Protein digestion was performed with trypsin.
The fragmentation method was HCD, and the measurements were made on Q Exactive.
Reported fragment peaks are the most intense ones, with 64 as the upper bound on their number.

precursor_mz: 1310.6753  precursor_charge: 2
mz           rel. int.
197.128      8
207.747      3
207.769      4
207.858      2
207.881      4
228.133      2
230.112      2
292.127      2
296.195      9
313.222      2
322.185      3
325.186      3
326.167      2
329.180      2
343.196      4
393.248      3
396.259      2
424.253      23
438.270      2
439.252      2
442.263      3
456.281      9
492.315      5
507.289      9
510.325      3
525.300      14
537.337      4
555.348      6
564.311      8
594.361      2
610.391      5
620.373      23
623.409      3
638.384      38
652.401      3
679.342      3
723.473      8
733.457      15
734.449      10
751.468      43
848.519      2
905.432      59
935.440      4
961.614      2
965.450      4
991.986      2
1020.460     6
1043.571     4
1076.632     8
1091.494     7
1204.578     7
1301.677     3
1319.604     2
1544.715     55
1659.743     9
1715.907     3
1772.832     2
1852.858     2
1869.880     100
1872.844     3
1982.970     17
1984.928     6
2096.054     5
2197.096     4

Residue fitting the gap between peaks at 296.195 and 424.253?
Spacing 128.058 -> glutamine (Q), residue mass 128.059.

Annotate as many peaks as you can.
197.13,b2+
228.13,int(VQ)
230.11,int(QT)
296.20,b3+
322.19,y2+
325.19,int(QTL-H2O)
326.17,int(PLD)
329.18,int(VQT)
343.20,int(QTL)
396.26,a4+
424.25,b4+
439.25,int(LPLD)
442.26,int(VQTL)
456.28,int(QTLL)
507.29,b5-H2O+
525.30,b5+
564.31,y4+
610.39,a6+
620.37,b6-H2O+
638.38,b6+
679.34,y5+
723.47,a7+
733.46,b7-H2O+
751.47,b7+
848.52,b8+
905.43,y7+
935.44,y16++
991.99,y17++
1020.46,y8+
1076.63,b10+
1091.49,y9+
1204.58,y10+
1301.68,precursor-H2O++
1319.60,y11+
1544.72,y13+
1659.74,y14+
1715.91,b16+
1772.83,y15+
1852.86,y16-NH3+
1869.88,y16+
1982.97,y17+
2096.05,y18+
2197.10,y19+

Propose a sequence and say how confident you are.
PVVQTLLPLDPQDIADPEDEIFR (confident)

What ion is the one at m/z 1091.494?
m/z 1091.494 is due to y9+, that is, the last 9 residues (ADPEDEIFR), charge 1+.

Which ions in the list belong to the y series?
y2, y4, y5, y7, y8, y9, y10, y11, y13, y14, y15, y16, y17, y18 and y19.

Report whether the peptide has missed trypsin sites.
No site was missed.